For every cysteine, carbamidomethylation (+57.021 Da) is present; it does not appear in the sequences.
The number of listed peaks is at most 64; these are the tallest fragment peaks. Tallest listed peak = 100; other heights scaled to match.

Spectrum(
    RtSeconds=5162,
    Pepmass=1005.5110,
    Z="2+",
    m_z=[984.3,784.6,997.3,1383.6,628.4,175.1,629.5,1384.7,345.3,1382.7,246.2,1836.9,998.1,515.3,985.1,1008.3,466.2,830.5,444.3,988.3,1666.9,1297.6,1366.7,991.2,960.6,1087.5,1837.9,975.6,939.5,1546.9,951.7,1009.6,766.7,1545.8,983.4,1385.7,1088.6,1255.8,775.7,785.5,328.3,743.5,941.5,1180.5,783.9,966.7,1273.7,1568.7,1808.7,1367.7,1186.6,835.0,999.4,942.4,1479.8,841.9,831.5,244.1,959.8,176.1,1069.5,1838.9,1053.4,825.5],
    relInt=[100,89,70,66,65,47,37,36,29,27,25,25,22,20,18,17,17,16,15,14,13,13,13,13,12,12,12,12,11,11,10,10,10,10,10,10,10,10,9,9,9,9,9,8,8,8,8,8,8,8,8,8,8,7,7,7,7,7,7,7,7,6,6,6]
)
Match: no reliable match

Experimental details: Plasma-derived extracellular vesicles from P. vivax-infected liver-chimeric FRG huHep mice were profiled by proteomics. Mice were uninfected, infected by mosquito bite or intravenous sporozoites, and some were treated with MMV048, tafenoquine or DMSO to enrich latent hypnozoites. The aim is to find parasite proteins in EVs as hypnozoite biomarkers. Recorded for this sample: material: plasma extracellular vesicles. Peptides were produced with trypsin as the protease. MS instrument: Orbitrap Fusion Lumos | fragmentation: HCD. Low-resolution MS/MS; allow 0.5 m/z on fragment masses.